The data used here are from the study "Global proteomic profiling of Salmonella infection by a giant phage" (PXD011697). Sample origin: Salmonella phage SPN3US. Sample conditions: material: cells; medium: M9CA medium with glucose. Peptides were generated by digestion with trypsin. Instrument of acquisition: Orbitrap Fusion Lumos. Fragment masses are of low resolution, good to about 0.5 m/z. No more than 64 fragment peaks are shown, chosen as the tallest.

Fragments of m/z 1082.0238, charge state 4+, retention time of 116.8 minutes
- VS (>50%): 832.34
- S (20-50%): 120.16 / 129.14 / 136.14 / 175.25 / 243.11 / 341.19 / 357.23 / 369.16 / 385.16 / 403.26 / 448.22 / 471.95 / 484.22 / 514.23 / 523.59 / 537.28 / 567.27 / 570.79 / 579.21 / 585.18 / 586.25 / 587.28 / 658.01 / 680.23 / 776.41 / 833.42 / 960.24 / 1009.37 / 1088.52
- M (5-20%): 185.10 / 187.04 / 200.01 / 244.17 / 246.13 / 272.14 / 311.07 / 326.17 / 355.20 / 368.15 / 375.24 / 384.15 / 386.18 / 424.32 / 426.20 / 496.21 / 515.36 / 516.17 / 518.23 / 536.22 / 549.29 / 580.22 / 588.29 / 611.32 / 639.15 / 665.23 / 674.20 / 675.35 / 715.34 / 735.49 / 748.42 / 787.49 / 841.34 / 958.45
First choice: QASVFAPNVLILDQNMTPSAFFPSSYFTYQQPGVMSADR - tentative
Precursor neutral mass: 4324.066 Da
Assignments:
120.16  F immonium
136.14  Y immonium
175.25  y1
200.01  b2
272.14  y2-H2O
368.15  b4-H2O or y7^2+
369.16  b4-NH3
448.22  y4
579.21  y5
586.25  b6-H2O
587.28  b6-NH3
588.29  b6-NH3 isotope
832.34  y8
833.42  y8 isotope
1088.52  y10